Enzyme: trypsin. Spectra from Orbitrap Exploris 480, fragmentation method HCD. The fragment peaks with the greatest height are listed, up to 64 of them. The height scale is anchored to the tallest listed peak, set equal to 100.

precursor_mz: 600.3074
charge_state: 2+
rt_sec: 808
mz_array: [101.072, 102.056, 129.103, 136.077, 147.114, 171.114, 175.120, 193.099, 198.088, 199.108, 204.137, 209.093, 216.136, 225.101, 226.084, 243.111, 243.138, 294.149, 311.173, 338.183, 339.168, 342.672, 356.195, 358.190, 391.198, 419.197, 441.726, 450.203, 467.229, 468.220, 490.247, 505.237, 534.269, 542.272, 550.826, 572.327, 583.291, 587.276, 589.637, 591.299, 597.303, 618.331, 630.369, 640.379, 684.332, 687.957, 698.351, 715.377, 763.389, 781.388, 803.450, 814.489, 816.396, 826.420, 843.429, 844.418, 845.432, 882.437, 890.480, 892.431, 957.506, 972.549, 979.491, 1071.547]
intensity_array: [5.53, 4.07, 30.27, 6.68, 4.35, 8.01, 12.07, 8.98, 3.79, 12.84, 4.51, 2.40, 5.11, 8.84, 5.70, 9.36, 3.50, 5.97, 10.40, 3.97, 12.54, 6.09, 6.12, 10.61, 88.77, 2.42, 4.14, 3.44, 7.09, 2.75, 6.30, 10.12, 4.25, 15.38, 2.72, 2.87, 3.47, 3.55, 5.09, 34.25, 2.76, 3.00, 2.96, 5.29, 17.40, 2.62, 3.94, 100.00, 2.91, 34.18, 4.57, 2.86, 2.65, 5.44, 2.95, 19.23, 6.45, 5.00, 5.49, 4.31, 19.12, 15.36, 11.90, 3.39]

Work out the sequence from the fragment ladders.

Given a precursor m/z of 600.3074 and a charge of 2+, the neutral mass equals 1198.600 Da.

We read the y series from the C-terminus, starting from water plus a proton (19.018):
y1 175.120: +156.102 = R
y(n) 505.237: +330.117 = an unassigned stretch
y(n) 618.331: +113.094 = L/I
y(n) 715.377: +97.046 = P
y(n) 844.418: +129.041 = E
y(n) 957.506: +113.088 = L/I
y(n) 1071.547: +114.041 = N
From: last y ion; to: whole peptide (MH+); difference: 128.06 = Q

b series, read from the N-terminus, beginning at a proton (1.007):
b2 243.111: +242.104 = perhaps N + Q (order unknown)
b3 356.195: +113.084 = L/I

Sequence with mass gaps: QNLEPL{330.117}R. L = Leu or Ile.

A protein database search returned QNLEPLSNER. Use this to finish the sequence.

330.117: SNE, 330.118 by calculation
The whole peptide comes to 1198.594 Da, against 1198.600 measured.

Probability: 99%
Explained peaks:
ion	m/z
y1	175.120
y4	505.237
y5	618.331
y6	715.377
y6^2+	358.190
y7	844.418
y8	957.506
y9	1071.547
b2	243.111
b3	356.195
y6-NH3	698.351
b2-H2O	225.101
b2-NH3	226.084
b3-H2O	338.183
b3-NH3	339.168
b4-H2O	467.229
a1	101.072
precursor-H2O^2+	591.299
imm(E)	102.056